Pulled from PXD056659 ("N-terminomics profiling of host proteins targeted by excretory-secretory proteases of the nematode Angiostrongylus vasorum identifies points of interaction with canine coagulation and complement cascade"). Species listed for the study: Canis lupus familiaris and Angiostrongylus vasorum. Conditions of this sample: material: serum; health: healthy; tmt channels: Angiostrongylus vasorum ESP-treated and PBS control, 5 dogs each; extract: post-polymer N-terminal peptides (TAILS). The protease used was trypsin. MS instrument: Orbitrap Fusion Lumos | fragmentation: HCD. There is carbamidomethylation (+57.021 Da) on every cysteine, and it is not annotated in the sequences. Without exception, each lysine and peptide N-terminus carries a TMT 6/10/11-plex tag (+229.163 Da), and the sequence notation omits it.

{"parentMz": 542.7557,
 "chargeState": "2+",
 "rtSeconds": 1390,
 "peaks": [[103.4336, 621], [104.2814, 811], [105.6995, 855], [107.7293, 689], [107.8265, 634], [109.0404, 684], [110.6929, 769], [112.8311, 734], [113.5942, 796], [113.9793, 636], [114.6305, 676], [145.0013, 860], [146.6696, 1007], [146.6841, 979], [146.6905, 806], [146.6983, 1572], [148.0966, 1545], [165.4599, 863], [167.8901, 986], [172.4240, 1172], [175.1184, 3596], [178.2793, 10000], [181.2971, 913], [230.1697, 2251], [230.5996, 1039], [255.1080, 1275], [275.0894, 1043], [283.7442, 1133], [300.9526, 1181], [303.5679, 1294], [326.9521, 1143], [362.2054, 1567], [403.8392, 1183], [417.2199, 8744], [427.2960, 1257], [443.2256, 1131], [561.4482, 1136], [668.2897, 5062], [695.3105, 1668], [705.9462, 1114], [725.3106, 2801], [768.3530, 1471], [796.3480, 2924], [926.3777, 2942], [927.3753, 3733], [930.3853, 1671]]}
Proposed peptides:
* CYDGANR (95%)
PTMs: only the fixed ones
Calculated monoisotopic mass: 1083.4970 Da
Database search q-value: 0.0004
Precursor neutral mass: 1083.497 Da
Matched peaks: y(1) (175.1184), cleaved tag (230.1697), a(1) (362.2054), y(4) (417.2199), b(3) (668.2897), y(6) (695.3105), b(4) (725.3106), a(5) (768.3530), b(5) (796.3480)